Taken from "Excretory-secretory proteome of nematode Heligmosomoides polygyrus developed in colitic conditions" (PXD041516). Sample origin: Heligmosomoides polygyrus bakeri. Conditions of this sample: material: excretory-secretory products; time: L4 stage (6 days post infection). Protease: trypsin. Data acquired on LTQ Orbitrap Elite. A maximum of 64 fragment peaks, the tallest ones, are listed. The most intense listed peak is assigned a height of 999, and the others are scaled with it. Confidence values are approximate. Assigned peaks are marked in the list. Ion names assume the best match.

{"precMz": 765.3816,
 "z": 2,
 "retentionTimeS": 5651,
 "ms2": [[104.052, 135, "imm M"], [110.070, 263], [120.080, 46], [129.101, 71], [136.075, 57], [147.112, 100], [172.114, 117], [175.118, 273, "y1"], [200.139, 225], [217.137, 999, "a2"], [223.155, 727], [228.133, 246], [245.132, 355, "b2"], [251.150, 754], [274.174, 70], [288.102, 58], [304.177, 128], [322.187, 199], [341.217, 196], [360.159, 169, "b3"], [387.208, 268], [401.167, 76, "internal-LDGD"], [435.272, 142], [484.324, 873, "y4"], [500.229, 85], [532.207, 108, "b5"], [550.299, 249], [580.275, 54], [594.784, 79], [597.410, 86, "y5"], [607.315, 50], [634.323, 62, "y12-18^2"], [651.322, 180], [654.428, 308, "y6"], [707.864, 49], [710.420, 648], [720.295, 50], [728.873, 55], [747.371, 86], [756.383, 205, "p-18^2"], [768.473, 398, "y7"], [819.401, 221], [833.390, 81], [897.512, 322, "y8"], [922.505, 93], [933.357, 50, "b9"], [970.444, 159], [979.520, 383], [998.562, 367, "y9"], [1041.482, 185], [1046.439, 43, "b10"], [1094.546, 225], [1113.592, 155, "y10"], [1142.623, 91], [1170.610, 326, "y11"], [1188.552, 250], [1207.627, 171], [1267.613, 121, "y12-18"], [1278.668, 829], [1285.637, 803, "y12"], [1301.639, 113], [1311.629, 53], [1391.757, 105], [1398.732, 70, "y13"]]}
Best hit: MLDGDTENGLPLVR [99%]
Molecular formula: C64H108N18O23S
Calculated mass: 1528.7555 Da
Error: -4.5 ppm
Share of listed intensity explained: 43%
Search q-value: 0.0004
Observed mass: 1528.749 Da
Termini: one end was not made by the enzyme
Order not fixed by the main ion series: P11-V13